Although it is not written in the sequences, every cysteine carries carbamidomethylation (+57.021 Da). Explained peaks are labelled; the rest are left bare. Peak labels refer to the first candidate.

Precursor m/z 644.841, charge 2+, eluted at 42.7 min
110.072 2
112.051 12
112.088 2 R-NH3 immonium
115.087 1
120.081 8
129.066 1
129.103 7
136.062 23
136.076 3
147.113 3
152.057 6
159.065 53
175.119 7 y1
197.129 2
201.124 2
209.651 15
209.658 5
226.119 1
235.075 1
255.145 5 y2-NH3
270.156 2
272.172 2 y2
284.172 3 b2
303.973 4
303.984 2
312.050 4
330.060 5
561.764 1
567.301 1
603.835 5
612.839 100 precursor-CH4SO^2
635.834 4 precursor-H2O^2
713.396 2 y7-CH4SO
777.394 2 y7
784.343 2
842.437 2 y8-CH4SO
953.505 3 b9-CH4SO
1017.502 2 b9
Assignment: [Formyl]-VRVELSTGM[Oxidation]PR (confidence 35%) or other (confidence 65%)

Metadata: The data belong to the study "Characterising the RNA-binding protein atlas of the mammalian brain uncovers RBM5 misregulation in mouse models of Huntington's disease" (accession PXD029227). This sample is of Mus musculus origin. Cleavage enzyme: trypsin. Fragmentation was carried out by HCD.